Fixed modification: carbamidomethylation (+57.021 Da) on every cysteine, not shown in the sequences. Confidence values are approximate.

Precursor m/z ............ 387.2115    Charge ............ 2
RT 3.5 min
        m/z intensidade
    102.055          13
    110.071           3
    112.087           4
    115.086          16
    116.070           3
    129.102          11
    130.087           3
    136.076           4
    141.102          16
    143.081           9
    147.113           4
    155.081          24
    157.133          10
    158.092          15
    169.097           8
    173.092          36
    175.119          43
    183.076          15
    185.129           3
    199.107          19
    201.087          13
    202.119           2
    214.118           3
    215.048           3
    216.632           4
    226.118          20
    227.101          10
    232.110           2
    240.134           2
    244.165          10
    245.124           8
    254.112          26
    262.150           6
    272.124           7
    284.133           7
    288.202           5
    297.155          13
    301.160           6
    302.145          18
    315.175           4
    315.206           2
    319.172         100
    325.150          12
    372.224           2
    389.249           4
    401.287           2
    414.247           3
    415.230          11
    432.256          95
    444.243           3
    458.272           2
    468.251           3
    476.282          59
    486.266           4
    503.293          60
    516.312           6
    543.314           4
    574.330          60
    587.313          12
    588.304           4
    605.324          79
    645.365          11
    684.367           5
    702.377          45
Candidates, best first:
- APESTLR - confident, 99%
Mods: none
Elemental formula: C32H56N10O12
Calculated monoisotopic mass: 772.4079 Da
Error: +0.7 ppm
Explained intensity: 31%
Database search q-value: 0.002
What each peak is:
175.119: y1
288.202: y2
389.249: y3
476.282: y4
605.324: y5
702.377: y6
169.097: b2
158.092: y1-NH3
372.224: y3-NH3
458.272: y4-H2O
587.313: y5-H2O
684.367: y6-H2O
141.102: a2
102.055: imm E
112.087: imm R-NH3
Probable co-eluting peptide: EAAALGSR (2+), giving b2 201.087, y2 262.150, b3 272.124, y3 319.172, y4 432.256, y5 503.293, y6 574.330, y7 645.365

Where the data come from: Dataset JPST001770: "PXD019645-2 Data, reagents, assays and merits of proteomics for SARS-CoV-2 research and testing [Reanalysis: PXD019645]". The enzyme used for digestion was trypsin. The mass spectrometer used for acquisition was Orbitrap Fusion Lumos.